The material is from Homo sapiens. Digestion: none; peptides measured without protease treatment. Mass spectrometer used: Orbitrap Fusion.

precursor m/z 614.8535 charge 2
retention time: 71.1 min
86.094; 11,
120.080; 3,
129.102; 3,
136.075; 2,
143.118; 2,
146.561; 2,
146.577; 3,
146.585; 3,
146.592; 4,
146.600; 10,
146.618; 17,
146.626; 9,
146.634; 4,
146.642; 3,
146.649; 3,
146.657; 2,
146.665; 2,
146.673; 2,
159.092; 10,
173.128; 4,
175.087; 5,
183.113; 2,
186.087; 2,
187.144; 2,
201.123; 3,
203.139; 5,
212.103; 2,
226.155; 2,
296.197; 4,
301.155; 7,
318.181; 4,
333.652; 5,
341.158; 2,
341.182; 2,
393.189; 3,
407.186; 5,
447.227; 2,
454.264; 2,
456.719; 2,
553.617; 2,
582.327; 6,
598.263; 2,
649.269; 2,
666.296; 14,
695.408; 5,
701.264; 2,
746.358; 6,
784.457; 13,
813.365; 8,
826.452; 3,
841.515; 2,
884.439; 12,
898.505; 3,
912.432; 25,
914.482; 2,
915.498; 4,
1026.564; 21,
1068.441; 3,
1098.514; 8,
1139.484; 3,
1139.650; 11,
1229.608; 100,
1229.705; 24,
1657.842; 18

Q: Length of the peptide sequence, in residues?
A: 11 residues long.

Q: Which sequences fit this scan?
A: VTIMPKDIQLA 99%

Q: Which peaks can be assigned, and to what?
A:
86.094: Imm-L/I
173.128: a2
183.113: b2-H2O
201.123: b2
203.139: y2
296.197: b3-H2O
784.457: y7
898.505: b8
915.498: y8
1026.564: b9
1139.650: b10
Likely interfering peptide: RQHEDFVWL, 2+, precursor 615.31. Ions: y2 318.181, b5 666.296, b6 813.365, b7 912.432, b8 1098.514